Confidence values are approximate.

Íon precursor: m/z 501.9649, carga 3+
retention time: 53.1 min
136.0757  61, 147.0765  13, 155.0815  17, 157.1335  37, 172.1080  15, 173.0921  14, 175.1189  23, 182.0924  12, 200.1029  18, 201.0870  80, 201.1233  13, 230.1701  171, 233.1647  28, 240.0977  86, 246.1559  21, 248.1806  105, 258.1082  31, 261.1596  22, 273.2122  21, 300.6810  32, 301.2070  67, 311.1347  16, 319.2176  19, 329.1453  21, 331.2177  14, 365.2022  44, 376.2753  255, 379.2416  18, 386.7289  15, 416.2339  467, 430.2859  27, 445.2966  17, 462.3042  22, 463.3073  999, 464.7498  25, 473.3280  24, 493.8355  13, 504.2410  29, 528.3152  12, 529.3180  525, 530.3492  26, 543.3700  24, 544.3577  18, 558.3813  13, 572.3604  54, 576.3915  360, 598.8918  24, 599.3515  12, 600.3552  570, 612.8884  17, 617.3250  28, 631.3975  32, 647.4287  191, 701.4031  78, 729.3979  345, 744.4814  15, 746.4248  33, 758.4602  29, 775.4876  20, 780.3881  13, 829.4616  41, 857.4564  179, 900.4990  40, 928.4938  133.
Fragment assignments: [(172.1080, "internal-QA-CO"), (173.0921, "internal-AE-CO"), (200.1029, "internal-QA"), (201.0870, "internal-AE"), (201.1233, "internal-IS"), (230.1701, "whole tag"), (240.0977, "internal-EQ-H2O"), (258.1082, "internal-EQ"), (273.2122, "a1"), (301.2070, "b1"), (311.1347, "internal-AEQ-H2O"), (329.1453, "internal-AEQ"), (376.2753, "y1"), (379.2416, "y5-H2O(2+)"), (416.2339, "b2"), (445.2966, "y2-H2O"), (463.3073, "y2"), (529.3180, "b3"), (558.3813, "y3-H2O"), (572.3604, "a4"), (576.3915, "y3"), (600.3552, "b4"), (647.4287, "y4"), (701.4031, "a5"), (729.3979, "b5"), (758.4602, "y5-NH3"), (775.4876, "y5"), (829.4616, "a6"), (857.4564, "b6"), (900.4990, "a7"), (928.4938, "b7")]
Potential peptides: {"[TMT6plex]-ADLAEQAISK[TMT6plex]": 0.99}
Modifications: a TMT 6/10/11-plex tag on the N-terminus and a TMT 6/10/11-plex tag on K10 | Error: +1.2 ppm | Intensity explained: 85% | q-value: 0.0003

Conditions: The sample under study is from Drosophila melanogaster. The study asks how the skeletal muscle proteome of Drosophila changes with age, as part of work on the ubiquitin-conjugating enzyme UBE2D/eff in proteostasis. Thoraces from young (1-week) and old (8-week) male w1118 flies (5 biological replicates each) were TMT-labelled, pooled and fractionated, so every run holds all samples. Experimental condition: run type: fraction series; strain: w1118; material: thorax (skeletal muscle), male; mixed conditions: age 1 week and 8 weeks; fraction: 10. Protease: trypsin. Measured on Orbitrap Fusion (HCD).